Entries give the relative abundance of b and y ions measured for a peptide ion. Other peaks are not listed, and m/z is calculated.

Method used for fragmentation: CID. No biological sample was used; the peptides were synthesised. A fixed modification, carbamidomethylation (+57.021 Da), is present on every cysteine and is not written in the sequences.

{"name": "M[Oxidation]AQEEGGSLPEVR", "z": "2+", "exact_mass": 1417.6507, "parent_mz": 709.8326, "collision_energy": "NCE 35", "m_z": [219.08,274.19,347.14,379.21,403.23,476.18,500.28,536.77,600.80,605.22,613.37,636.31,662.24,700.40,719.27,757.42,806.30,814.44,919.38,943.48,1016.44,1072.53,1145.48,1200.59,1244.55,1271.62], "RelativeIntensity": [1,7,8,1,2,7,100,1,5,14,18,1,4,1,2,12,7,35,40,17,1,19,4,5,7,1], "annotation": ["b2","y2","b3","y7(2+)","y3","b4","y4","y10(2+)","y11(2+)","b5","y5","y12(2+)","b6","y6","b7","y7","b8","y8","b9","y9","b10","y10","b11","y11","b12","y12"]}

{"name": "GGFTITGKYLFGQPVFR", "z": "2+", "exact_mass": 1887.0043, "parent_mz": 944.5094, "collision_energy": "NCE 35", "m_z": [322.19,363.17,421.26,463.24,476.25,482.27,518.31,577.30,593.32,621.83,627.85,634.32,646.37,656.36,703.39,706.89,734.39,762.41,763.43,850.46,857.45,916.00,925.48,963.54,1038.56,1126.60,1185.63,1242.65,1254.70,1311.72,1370.71,1412.77,1467.76,1525.85,1566.83,1626.90,1713.90], "RelativeIntensity": [3,6,1,1,5,2,47,6,1,2,1,4,17,5,61,6,2,9,12,59,1,3,32,56,19,100,18,7,18,52,26,47,1,5,2,1,6], "annotation": ["y2","b4","y3","b9(2+)","b5","y8(2+)","y4","b6","b11(2+)","b12(2+)","y10(2+)","b7","y5","y11(2+)","y6","y12(2+)","b14(2+)","b8","y13(2+)","y7","b16(2+)","y16(2+)","b9","y8","b10","y9","b11","b12","y10","y11","b13","y12","b14","y13","b15","y14","b16"]}

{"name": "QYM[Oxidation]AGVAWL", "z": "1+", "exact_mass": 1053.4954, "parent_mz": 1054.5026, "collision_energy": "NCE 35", "m_z": [318.18,389.22,439.16,488.29,510.20,545.31,567.22,616.35,666.29,737.33,763.38,923.41,926.44], "RelativeIntensity": [1,1,2,1,4,1,2,6,27,45,12,100,1], "annotation": ["y2","y3","b3","y4","b4","y5","b5","y6","b6","b7","y7","b8","y8"]}

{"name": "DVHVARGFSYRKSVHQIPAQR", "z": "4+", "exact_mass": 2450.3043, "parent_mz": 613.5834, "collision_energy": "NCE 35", "m_z": [175.12,215.10,226.12,226.79,236.14,292.68,294.82,303.18,339.69,352.16,356.71,368.20,374.21,378.19,388.56,425.24,430.22,440.59,441.73,451.23,471.27,474.77,485.25,494.95,501.93,518.29,522.27,566.78,582.34,584.35,591.99,644.02,644.83,660.39,667.70,678.37,693.37,700.72,712.41,735.39,741.92,746.41,752.39,759.74,779.43,785.43,801.93,849.47,870.46,882.46,887.48,934.49,948.54,965.53,969.49,991.03,1001.05,1035.57,1039.56,1050.58,1075.07,1132.55,1163.66,1168.65,1288.65,1503.78], "RelativeIntensity": [1,1,1,1,5,1,1,3,1,5,1,1,4,1,1,4,1,1,1,2,100,2,1,1,1,1,2,2,3,27,6,2,3,2,8,2,2,10,12,2,4,20,2,5,1,2,5,3,26,1,1,4,1,2,1,7,1,1,1,1,1,1,1,1,1,1], "annotation": ["y1","b2","b4(2+)","b6(3+)","y4(2+)","y5(2+)","b8(3+)","y2","b6(2+)","b3","y6(2+)","b7(2+)","y3","b10(3+)","y10(3+)","y7(2+)","b11(3+)","y11(3+)","b8(2+)","b4","y4","y8(2+)","b9(2+)","y12(3+)","b13(3+)","y9(2+)","b5","b10(2+)","y10(2+)","y5","y15(3+)","y16(3+)","b11(2+)","y11(2+)","y17(3+)","b6","b18(3+)","y18(3+)","y6","b7","y12(2+)","y19(3+)","b13(2+)","b20(3+)","y20(3+)","y13(2+)","b14(2+)","y7","b15(2+)","b8","y15(2+)","b16(2+)","y8","y16(2+)","b9","b17(2+)","y17(2+)","y9","b18(2+)","y18(2+)","b19(2+)","b10","y10","y20(2+)","b11","b13"]}

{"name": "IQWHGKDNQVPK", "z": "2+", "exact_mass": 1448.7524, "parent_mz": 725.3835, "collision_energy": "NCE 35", "m_z": [242.15,244.17,343.23,375.71,414.73,428.23,433.22,443.24,471.29,490.24,511.77,554.27,565.29,585.34,603.80,604.81,622.31,652.33,668.84,700.36,750.40,828.46,865.43,885.48,979.47,1022.54,1107.53,1206.60,1208.62], "RelativeIntensity": [5,31,17,1,1,5,1,1,2,1,7,3,11,25,16,53,6,9,5,8,6,6,17,36,5,23,6,100,19], "annotation": ["b2","y2","y3","b6(2+)","y7(2+)","b3","b7(2+)","y8(2+)","y4","b8(2+)","y9(2+)","b9(2+)","b4","y5","b10(2+)","y10(2+)","b5","b11(2+)","y11(2+)","y6","b6","y7","b7","y8","b8","y9","b9","b10","y10"]}

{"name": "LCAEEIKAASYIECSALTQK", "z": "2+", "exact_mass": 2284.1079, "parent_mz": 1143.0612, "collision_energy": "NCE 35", "m_z": [345.16,376.22,474.20,489.30,537.27,560.34,603.24,618.80,647.37,650.32,675.34,716.33,721.35,785.40,807.40,819.88,841.94,844.42,863.39,906.46,915.46,936.45,955.46,970.99,986.50,1005.98,1006.50,1049.53,1073.53,1086.52,1212.59,1236.59,1299.62,1349.68,1370.66,1441.70,1478.72,1569.79,1638.75,1682.88,1725.78,1796.82,1811.92,1909.90,1940.96], "RelativeIntensity": [2,11,4,8,2,13,20,1,7,1,2,18,6,14,29,4,12,18,5,16,39,46,6,8,42,13,23,52,23,35,62,21,83,26,87,100,20,78,6,25,5,7,7,16,1], "annotation": ["b3","y3","b4","y4","b10(2+)","y5","b5","b11(2+)","y6","y11(2+)","b12(2+)","b6","y13(2+)","y14(2+)","y7","b14(2+)","y15(2+)","b7","b15(2+)","y16(2+)","b8","y8","b17(2+)","y17(2+)","b9","b18(2+)","y18(2+)","y9","b10","y19(2+)","y10","b11","y11","b12","y12","y13","b13","y14","b14","y15","b15","b16","y16","b17","y17"]}

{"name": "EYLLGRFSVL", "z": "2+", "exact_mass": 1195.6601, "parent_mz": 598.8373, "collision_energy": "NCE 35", "m_z": [231.17,293.11,311.19,318.20,396.24,406.20,440.24,452.78,465.27,483.76,519.28,533.29,576.30,621.37,678.39,732.40,791.48,879.47,904.56,966.50,1065.57], "RelativeIntensity": [14,16,1,2,3,24,1,18,9,7,34,66,10,8,100,9,40,6,23,19,10], "annotation": ["y2","b2","y5(2+)","y3","y7(2+)","b3","b7(2+)","y8(2+)","y4","b8(2+)","b4","b9(2+)","b5","y5","y6","b6","y7","b7","y8","b8","b9"]}

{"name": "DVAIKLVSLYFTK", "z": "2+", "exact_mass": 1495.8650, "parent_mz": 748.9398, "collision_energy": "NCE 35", "m_z": [215.10,248.16,286.14,370.24,395.23,399.22,429.24,470.30,527.32,549.83,558.29,606.37,625.36,640.40,641.89,671.38,675.89,691.43,739.47,758.41,826.50,857.48,939.59,970.56,1098.66,1102.65,1211.74,1249.72,1282.78,1350.77], "RelativeIntensity": [6,4,34,1,9,14,5,3,4,12,23,12,4,21,38,15,7,32,100,29,6,41,10,79,58,7,8,3,4,5], "annotation": ["b2","y2","b3","b7(2+)","y3","b4","y7(2+)","b9(2+)","b5","y9(2+)","y4","y10(2+)","b11(2+)","b6","y11(2+)","y5","b12(2+)","y12(2+)","b7","y6","b8","y7","b9","y8","y9","b10","y10","b11","y11","b12"]}

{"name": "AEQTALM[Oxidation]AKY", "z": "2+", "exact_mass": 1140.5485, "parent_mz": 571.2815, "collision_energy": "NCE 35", "m_z": [182.08,201.09,310.18,321.17,329.15,381.21,407.21,430.19,471.24,480.74,501.23,528.25,535.76,614.31,641.33,712.37,761.35,813.42,832.39,941.48,960.48,1070.52], "RelativeIntensity": [33,11,16,1,14,23,1,16,100,61,35,32,3,54,61,26,20,36,35,24,69,1], "annotation": ["y1","b2","y2","y5(2+)","b3","y3","y7(2+)","b4","y8(2+)","b9(2+)","b5","y4","y9(2+)","b6","y5","y6","b7","y7","b8","y8","b9","y9"]}

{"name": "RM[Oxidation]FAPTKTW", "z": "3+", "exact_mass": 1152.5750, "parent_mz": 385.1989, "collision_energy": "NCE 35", "m_z": [152.58,205.10,226.11,261.63,268.15,304.14,306.14,310.15,316.67,352.19,360.68,424.73,425.73,434.24,451.21,475.25,499.24,522.25,535.29,619.30,632.34,703.38,720.35], "RelativeIntensity": [1,3,12,100,1,4,1,1,33,1,2,1,1,1,52,3,1,17,1,1,56,1,1], "annotation": ["b2(2+)","y1","b3(2+)","b4(2+)","y4(2+)","b2","y2","b5(2+)","y5(2+)","y6(2+)","b6(2+)","b7(2+)","y7(2+)","y3","b3","b8(2+)","y8(2+)","b4","y4","b5","y5","y6","b6"]}